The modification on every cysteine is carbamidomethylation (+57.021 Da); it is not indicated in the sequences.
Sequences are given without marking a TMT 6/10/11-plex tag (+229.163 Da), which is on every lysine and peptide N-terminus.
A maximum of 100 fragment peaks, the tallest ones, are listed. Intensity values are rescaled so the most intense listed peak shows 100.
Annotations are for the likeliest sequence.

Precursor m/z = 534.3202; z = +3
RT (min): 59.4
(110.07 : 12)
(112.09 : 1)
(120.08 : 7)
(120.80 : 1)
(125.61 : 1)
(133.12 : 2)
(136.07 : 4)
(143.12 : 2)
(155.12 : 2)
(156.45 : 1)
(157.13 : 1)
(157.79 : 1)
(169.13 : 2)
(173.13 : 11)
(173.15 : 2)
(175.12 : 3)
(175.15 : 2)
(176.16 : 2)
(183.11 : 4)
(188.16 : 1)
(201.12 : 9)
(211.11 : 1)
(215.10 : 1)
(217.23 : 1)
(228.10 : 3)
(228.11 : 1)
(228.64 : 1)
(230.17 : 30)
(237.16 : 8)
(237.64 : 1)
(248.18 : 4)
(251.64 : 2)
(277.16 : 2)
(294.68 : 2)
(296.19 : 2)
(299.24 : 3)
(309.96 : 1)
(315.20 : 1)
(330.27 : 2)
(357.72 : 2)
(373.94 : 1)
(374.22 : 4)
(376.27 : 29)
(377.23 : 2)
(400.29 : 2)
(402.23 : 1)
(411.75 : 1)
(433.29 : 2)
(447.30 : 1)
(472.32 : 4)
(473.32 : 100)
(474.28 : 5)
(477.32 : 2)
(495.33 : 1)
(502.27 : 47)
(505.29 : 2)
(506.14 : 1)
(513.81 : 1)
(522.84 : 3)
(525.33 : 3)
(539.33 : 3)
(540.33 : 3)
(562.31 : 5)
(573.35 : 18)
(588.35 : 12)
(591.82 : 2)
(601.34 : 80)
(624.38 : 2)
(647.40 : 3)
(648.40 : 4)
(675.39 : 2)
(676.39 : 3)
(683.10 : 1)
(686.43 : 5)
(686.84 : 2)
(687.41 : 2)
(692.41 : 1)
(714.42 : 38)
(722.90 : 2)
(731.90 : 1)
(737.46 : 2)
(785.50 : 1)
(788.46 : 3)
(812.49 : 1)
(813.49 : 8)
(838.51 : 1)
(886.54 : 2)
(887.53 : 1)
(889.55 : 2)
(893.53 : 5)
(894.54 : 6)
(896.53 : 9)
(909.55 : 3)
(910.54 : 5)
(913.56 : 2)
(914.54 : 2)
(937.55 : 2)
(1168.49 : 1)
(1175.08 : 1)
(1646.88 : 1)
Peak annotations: 473.32 y2+, 601.34 b4+, 502.27 b3+, 714.42 b5+, 230.17 intact tag, 376.27 y1+, 573.35 a4+, 588.35 y3+, 173.13 int. VT-CO, 896.53 b7-H2O+, 201.12 int. VT, 237.16 y2++, 813.49 b6+, 686.43 a5+, 474.28 a3+, 374.22 b2+, 183.11 int. VT-H2O, 788.46 y5+, 687.41 y4+, 914.54 b7+, 886.54 a7+, 294.68 y3++, 887.53 y6+, 785.50 a6+, 215.10 int. VD
Best match: GSQVLVTVDPK
Conf.: very strong, 99%
Also possible: none close
Modified residues: only the fixed ones; Monoisotopic mass: 1599.9602 Da; Backbone bonds with an ion: 9 of 10; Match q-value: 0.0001; Protein's organism: Mus musculus; Order not fixed by the main ion series: G1-S2

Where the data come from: The sample was obtained from Mus musculus. Experimental condition: run type: fraction series; material: striatum; mixed conditions: vehicle + L-dopa and sitagliptin + L-dopa; fraction: fraction 01. Digestion was done with trypsin. Instrument = Orbitrap Exploris 240; fragmentation = HCD.